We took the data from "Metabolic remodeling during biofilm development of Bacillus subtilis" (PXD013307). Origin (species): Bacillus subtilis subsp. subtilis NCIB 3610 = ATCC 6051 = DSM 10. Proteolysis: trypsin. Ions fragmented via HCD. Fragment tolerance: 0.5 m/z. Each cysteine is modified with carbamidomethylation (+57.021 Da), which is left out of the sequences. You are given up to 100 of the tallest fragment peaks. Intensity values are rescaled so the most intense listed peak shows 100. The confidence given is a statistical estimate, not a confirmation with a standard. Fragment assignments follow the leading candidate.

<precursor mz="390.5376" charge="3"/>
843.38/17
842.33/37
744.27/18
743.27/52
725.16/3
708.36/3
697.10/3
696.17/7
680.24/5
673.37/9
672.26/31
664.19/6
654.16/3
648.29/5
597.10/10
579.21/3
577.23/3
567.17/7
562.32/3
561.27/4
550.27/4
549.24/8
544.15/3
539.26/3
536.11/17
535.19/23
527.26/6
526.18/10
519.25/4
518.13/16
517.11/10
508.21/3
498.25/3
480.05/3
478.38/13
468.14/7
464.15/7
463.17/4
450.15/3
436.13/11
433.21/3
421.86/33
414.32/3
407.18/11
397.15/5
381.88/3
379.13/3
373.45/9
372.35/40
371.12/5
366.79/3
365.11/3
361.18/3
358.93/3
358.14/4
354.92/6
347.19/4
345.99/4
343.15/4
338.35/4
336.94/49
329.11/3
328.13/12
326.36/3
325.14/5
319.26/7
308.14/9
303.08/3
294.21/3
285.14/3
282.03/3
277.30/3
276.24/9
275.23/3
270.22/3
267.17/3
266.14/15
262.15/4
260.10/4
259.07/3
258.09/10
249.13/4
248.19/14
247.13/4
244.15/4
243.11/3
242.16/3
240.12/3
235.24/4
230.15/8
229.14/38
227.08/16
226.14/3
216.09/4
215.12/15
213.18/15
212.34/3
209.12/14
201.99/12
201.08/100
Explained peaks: 215.12 b2; 258.09 y2-H2O; 276.24 y2; 328.13 b3; 336.94 y5++; 372.35 y6++; 407.18 y3; 421.86 y7++; 478.38 y8++; 498.25 b5; 517.11 y4-H2O; 518.13 y4-NH3; 519.25 y4-NH3 13C; 535.19 y4; 672.26 y5; 673.37 y5 13C; 743.27 y6; 744.27 y6 13C; 842.33 y7; 843.38 y7 13C
Candidate peptides:
#1 VDIVAHQMEK | 0.99
PTMs: none | Calculated mass: 1168.5910 Da | Error: -0.1 ppm | Cleavages seen: 7 of 9 | Protein's organism: Bacillus subtilis | Observed mass: 1168.591 Da | Residues whose order the peaks leave open: V1-D2, E9-K10